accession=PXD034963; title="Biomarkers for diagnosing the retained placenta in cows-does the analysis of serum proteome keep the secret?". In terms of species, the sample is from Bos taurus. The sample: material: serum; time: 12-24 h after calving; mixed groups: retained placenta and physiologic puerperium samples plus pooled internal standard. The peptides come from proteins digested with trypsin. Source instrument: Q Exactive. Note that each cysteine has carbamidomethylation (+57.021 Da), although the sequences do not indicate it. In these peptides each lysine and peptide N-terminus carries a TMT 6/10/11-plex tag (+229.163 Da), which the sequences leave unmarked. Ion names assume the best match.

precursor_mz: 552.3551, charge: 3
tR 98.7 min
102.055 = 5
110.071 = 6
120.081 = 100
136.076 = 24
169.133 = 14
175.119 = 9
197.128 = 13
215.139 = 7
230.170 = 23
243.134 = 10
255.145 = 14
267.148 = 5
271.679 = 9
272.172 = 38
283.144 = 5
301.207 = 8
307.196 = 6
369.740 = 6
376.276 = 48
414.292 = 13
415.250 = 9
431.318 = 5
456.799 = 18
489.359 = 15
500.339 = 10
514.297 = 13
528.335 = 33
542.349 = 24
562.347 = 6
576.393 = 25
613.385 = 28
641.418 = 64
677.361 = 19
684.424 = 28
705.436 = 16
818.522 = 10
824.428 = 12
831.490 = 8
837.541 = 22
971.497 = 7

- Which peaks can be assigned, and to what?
  y1 = 376.276; y2 = 489.359; y3 = 576.393; y4 = 705.436; y5 = 818.522; b2 = 415.250; b3 = 528.335; b4 = 641.418; b6 = 837.541; a3 = 500.339; Imm-E = 102.055; intact tag = 230.170

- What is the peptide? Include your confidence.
  1) QGLLPVLESLK (prob. 99%)